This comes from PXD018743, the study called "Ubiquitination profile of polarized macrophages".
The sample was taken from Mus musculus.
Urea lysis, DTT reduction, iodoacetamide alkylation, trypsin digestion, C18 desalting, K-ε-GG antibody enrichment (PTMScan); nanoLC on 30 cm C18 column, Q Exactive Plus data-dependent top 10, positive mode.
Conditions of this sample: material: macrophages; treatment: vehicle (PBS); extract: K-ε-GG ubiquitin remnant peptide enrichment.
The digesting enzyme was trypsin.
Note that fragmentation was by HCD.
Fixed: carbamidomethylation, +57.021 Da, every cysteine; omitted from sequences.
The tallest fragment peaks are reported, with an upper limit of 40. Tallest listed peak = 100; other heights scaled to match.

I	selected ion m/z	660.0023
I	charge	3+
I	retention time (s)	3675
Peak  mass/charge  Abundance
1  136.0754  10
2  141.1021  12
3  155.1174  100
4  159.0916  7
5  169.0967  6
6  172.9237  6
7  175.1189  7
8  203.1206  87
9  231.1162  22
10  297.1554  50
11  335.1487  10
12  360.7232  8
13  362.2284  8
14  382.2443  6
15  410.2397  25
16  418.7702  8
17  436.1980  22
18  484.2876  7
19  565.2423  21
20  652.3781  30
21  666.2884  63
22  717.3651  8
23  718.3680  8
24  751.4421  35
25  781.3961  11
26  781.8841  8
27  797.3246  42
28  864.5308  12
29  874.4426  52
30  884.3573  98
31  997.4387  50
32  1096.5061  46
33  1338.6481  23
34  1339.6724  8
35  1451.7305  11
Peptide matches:
  VMPAQLK(gg)VLSMTETCR, confident, 99%
PTMs: a diglycine remnant of ubiquitin on K7 | Molecular formula: C82H144N24O26S3 | Calculated mass: 1976.9846 Da | Precursor error: +0.3 ppm | Explained intensity: 80% | Observed mass: 1976.985 Da | Residues the ladder does not order: V1-M2, P3-Q5
Peak assignments: 141.1021 -> internal PA-CO; 169.0967 -> internal PA; 175.1189 -> y1; 203.1206 -> a2; 231.1162 -> b2; 297.1554 -> internal PAQ; 335.1487 -> y2; 410.2397 -> internal PAQL; 436.1980 -> y3; 484.2876 -> internal QLK(gg); 565.2423 -> y4; 652.3781 -> internal PAQLK(gg); 666.2884 -> y5; 717.3651 -> y11-H2O 2+; 751.4421 -> internal PAQLK(gg)V; 781.3961 -> y12-H2O 2+; 781.8841 -> y12-NH3 2+; 797.3246 -> y6; 874.4426 -> y14 2+; 884.3573 -> y7; 997.4387 -> y8; 1096.5061 -> y9; 1338.6481 -> y10; 1451.7305 -> y11